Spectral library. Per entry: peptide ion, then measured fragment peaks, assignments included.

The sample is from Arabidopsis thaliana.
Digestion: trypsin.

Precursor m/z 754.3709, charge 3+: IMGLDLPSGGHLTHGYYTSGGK
```text
143.117 230 [internal GL-CO]
147.113 160 [y1]
159.090 195
169.133 1699
171.112 211 [internal GL]
173.129 372
175.119 219
189.070 198 [internal MG]
199.180 781
201.123 392
217.136 2544 [a2]
227.176 299
244.092 219
245.131 859 [b2]
261.155 269 [y3]
286.139 921 [internal GLD]
302.152 1278 [b3]
348.188 555 [y4]
387.241 267
399.222 296 [internal GLDL]
417.179 561 [internal MGLD]
436.192 213 [internal PSGGH]
449.235 489 [y5]
502.271 371 [a5]
530.263 531 [b5]
549.278 248 [internal PSGGHL]
589.313 211
601.280 193
604.840 1011
612.298 331 [y6]
645.369 176
650.322 218
718.343 393
748.370 156 [prec-H2O+++]
761.354 754 [y15++]
800.876 819 [y16-H2O++]
809.882 9999 [y16++]
825.368 161
832.376 737 [y8]
857.925 209
862.910 154
866.423 2602 [y17++]
914.936 208 [y18-H2O++]
918.505 459
923.937 2690 [y18++]
943.501 323
953.979 440
969.439 865 [y9]
980.474 627 [y19++]
989.534 257
999.987 521 [y20-H2O++]
1008.989 5361 [y20++]
1018.494 793
1025.484 331
1070.490 834 [y10]
1074.513 1296 [y21++]
1076.563 307
1103.465 456
1177.611 256
1183.574 438 [y11]
1322.643 556
1435.705 585
1521.699 281 [y15]
1618.755 1605 [y16]
```
Confidence: very likely
Other candidates: IMGLDLPSGGHITHGYYTSGGK - long shot